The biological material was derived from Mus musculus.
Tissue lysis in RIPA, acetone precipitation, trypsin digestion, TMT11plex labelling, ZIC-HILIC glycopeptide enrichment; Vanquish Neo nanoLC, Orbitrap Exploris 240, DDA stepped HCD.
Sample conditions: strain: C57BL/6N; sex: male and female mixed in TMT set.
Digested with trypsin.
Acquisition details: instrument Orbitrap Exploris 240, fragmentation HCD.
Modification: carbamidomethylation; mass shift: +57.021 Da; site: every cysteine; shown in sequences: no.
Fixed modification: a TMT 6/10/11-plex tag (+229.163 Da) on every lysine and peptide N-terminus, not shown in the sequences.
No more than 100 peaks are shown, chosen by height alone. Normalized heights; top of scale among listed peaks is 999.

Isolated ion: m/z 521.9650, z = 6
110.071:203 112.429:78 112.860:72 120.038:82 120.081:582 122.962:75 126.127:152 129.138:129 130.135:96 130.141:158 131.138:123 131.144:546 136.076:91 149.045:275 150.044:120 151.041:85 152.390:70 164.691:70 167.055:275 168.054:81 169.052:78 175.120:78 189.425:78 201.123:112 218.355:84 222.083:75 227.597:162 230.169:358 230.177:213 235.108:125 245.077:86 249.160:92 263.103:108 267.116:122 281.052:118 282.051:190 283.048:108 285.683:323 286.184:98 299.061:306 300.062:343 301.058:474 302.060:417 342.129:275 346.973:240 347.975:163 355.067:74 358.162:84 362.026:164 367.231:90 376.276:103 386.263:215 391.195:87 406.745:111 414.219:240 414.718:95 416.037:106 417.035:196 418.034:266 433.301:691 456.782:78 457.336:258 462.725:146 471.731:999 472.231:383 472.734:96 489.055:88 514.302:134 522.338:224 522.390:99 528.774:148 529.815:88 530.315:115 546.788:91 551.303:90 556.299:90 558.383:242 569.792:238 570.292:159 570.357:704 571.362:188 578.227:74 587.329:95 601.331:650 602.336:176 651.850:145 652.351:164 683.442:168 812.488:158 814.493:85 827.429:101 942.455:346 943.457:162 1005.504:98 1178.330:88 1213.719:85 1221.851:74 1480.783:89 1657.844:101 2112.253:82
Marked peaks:
m/z 110.071: imm(H)
m/z 120.081: imm(F)
m/z 126.127: tag reporter
m/z 129.138: tag reporter
m/z 130.135: tag reporter
m/z 130.141: tag reporter
m/z 131.138: tag reporter
m/z 131.144: tag reporter
m/z 201.123: int TV
m/z 230.169: intact tag
m/z 235.108: int FS
m/z 245.077: int ED
m/z 263.103: int DF
m/z 285.683: y3(2+)
m/z 286.184: y3(2+) M+1
m/z 342.129: int PED
m/z 358.162: int EDL
m/z 367.231: b1
m/z 376.276: y1
m/z 406.745: y5(2+)
m/z 414.219: b5(2+)
m/z 414.718: b5(2+) M+1
m/z 433.301: y2
m/z 457.336: int VK
m/z 462.725: b6-H2O(2+)
m/z 471.731: b6(2+)
m/z 472.231: b6(2+) M+1
m/z 472.734: b6(2+) M+2
m/z 514.302: b2
m/z 529.815: y7(2+)
m/z 530.315: y7(2+) M+1
m/z 558.383: int TVK
m/z 569.792: b8-H2O(2+)
m/z 570.292: b8-H2O(2+) M+1
m/z 570.357: y3
m/z 571.362: y3 M+1
m/z 587.329: y8(2+)
m/z 601.331: b3
m/z 602.336: b3 M+1
m/z 651.850: y9(2+)
m/z 652.351: y9(2+) M+1
m/z 683.442: y4
m/z 812.488: y5
m/z 827.429: b5
m/z 942.455: b6
m/z 943.457: b6 M+1
Call: HFSPEDLTVKVLEDFVEIHGK (99%)
Mods: only the fixed ones | Chemical formula: C136[13C]12H231N30[15N]3O40 | Theoretical neutral mass: 3125.7370 Da | Error: +3.0 ppm | Share of listed intensity explained: 59% | Bonds covered: 13 of 20 | Observed mass: 3125.746 Da | Residues the ladder does not order: P4-E5, L7-L12, F15-V16